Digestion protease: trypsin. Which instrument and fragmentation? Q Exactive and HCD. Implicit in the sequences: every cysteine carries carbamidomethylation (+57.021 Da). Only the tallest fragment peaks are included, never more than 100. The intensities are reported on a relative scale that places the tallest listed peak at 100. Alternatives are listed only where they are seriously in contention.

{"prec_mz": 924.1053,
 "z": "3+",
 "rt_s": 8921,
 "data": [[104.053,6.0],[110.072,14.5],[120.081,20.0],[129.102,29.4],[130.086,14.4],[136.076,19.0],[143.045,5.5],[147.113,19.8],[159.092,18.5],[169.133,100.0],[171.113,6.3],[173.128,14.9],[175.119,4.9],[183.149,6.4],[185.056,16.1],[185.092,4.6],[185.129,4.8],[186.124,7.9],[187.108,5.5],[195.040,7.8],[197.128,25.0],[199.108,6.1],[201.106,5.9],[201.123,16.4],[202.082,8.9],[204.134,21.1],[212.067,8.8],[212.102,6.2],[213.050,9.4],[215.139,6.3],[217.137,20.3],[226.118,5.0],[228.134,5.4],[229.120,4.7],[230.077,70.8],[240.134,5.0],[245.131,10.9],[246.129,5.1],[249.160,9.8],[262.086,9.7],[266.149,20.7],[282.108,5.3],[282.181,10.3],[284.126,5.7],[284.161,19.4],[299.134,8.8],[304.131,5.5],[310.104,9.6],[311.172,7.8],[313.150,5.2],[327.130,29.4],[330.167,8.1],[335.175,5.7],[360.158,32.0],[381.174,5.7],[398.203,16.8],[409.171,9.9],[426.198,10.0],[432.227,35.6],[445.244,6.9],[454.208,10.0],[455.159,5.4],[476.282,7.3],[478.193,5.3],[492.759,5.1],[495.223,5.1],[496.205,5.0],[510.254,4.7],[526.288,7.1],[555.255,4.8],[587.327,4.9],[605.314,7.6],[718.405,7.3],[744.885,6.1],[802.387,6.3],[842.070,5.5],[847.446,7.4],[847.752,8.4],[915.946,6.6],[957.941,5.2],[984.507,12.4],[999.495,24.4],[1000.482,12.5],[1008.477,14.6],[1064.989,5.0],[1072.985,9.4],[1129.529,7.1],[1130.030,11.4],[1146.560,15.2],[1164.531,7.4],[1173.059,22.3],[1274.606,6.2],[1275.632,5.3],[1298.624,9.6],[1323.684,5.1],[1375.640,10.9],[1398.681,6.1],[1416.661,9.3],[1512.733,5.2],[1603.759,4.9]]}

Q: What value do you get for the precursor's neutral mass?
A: Applying (m/z − 1.00728) × 3 yields 2769.294 Da.

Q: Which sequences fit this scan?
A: DNPVSLETCIEDVWQHELENSKK
Estimated probability: 0.99

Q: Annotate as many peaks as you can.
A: 110.07: imm. H | 129.10: y1-H2O | 130.09: y1-NH3 | 147.11: y1 | 159.09: imm. W | 202.08: a2 | 212.07: b2-H2O | 213.05: b2-NH3 | 230.08: b2 | 266.15: PVS-H2O internal | 284.16: PVS internal | 299.13: a3 | 310.10: b3-NH3 | 311.17: NPV internal | 327.13: b3 | 330.17: SLE internal | 398.20: a4 | 409.17: b4-NH3 | 426.20: b4 | 476.28: y4 | 492.76: y8²⁺ | 495.22: b5-H2O | 496.21: b5-NH3 | 526.29: PVSLE internal | 605.31: y5 | 718.41: y6 | 847.45: y7 | 957.94: y15²⁺ | 984.51: y8 | 1008.48: y16²⁺ | 1072.99: y17²⁺ | 1129.53: b10 | 1164.53: y19-NH3²⁺ | 1173.06: y19²⁺ | 1298.62: y10 | 1512.73: y12